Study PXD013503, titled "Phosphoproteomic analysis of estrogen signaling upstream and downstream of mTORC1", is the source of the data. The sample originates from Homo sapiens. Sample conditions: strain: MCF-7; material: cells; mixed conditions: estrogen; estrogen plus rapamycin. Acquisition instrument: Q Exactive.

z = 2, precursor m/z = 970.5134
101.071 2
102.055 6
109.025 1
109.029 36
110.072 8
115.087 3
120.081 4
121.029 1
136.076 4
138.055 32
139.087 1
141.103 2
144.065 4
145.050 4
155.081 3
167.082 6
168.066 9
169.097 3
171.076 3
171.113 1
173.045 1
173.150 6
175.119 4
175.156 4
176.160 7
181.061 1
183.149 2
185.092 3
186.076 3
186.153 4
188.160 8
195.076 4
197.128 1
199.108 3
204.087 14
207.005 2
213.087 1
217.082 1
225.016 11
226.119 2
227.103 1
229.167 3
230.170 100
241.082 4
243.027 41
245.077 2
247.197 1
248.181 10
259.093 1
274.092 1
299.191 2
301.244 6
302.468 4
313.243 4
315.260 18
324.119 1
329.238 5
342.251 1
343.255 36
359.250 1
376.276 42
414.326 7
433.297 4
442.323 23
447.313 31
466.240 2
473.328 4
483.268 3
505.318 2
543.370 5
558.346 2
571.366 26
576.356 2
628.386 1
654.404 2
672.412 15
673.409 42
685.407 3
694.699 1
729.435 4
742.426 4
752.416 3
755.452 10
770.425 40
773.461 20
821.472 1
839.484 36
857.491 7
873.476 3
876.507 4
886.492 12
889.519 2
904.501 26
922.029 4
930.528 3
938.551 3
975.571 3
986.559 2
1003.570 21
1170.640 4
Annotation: 376.276 y1 +K(tmt), 447.313 y2 +A, 576.356 y3 +E, 673.409 y4 +P, 343.255 b1 +(tmt)-L, 442.323 b2 +V, 571.366 b3 +E, 672.412 b4 +T, 773.461 b5 +T, 904.501 b6 +M, 1003.570 b7 +V, 359.250 y1-NH3, 558.346 y3-H2O, 742.426 y5-H3PO4, 839.484 y6-H3PO4, 938.551 y7-H3PO4, 1170.640 y9-H3PO4, 654.404 b4-H2O, 755.452 b5-H2O, 886.492 b6-H2O, 315.260 a1, 414.326 a2, 543.370 a3, 876.507 a6, 975.571 a7, 197.128 internal-VP, 199.108 internal-PE-CO, 227.103 internal-PE, 102.055 E immonium, 230.170 cleaved tag
Call: (tmt)-LVETTMVPS(ph)PEAK(tmt)
Est. probability: 99%
Modified residues: a TMT 6/10/11-plex tag on the N-terminus, phosphorylation on S9 and a TMT 6/10/11-plex tag on K13
Chemical formula: C77[13C]8H145N16[15N]2O28PS
Calculated monoisotopic mass: 1939.0143 Da
Intensity explained: 57%
Cleavages seen: 11 of 12
Protein: Nuclear factor erythroid 2-related factor 2 (NFE2L2, Q16236)
Location: 207-219
Residues the ladder does not order: P8-S9